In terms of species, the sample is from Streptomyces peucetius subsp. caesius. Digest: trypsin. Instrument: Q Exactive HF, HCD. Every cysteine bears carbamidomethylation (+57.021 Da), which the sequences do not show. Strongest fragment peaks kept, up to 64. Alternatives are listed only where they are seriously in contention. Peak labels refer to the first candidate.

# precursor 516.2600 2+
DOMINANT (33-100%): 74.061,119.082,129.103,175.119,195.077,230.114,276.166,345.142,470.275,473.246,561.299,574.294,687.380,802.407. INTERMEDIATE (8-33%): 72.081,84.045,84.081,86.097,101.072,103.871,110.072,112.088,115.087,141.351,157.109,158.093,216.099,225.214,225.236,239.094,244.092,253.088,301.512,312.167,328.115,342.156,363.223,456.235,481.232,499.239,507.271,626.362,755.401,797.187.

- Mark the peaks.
  y_1 +R at 175.12, y_5 at 473.25, y_6 +T at 574.29, y_7 +I at 687.38, y_8 +D at 802.41, b_2 +TQ at 230.11, b_3 +D at 345.14, y_1-18 at 157.11, y_1-17 at 158.09, y_3-17 at 312.17, b_3-17 at 328.12, a_1 at 74.06, int(QD-28) at 216.10, int(QD) at 244.09, imm. Q-17 at 84.05, imm. L/I at 86.10, imm. Q at 101.07, imm. R-17 at 112.09

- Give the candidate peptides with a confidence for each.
  TQDITGSGPR (confident, 99%)

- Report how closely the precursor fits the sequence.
  The error is +1.1 ppm relative to the theoretical m/z of 516.2594.

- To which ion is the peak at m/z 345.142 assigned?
  You are looking at b_3 at m/z 345.142, which corresponds to the first 3 residues (TQD), charge 1+.

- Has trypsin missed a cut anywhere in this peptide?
  None were missed.

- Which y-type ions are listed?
  y1, y5, y6, y7 and y8.